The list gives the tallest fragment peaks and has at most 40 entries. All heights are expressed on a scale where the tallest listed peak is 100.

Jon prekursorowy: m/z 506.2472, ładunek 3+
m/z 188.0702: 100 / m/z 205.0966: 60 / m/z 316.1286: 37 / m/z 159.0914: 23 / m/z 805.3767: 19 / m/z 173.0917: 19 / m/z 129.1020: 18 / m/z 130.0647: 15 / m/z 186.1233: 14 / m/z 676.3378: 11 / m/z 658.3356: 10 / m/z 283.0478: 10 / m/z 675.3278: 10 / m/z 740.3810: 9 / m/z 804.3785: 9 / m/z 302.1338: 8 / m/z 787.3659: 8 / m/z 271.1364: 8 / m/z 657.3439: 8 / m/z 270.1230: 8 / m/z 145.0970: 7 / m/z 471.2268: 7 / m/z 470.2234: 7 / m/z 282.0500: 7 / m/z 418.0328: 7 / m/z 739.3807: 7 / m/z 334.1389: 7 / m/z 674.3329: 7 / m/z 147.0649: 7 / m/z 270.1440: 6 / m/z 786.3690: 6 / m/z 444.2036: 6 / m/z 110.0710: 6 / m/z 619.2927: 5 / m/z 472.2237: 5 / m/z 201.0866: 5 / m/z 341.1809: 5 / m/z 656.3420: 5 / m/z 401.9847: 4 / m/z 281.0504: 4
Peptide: unknown
Precursor neutral mass: 1515.720 Da

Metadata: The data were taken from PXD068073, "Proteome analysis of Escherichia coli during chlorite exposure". Biological source: Escherichia coli. Proteins were proteolysed with trypsin. Which instrument? Orbitrap Astral.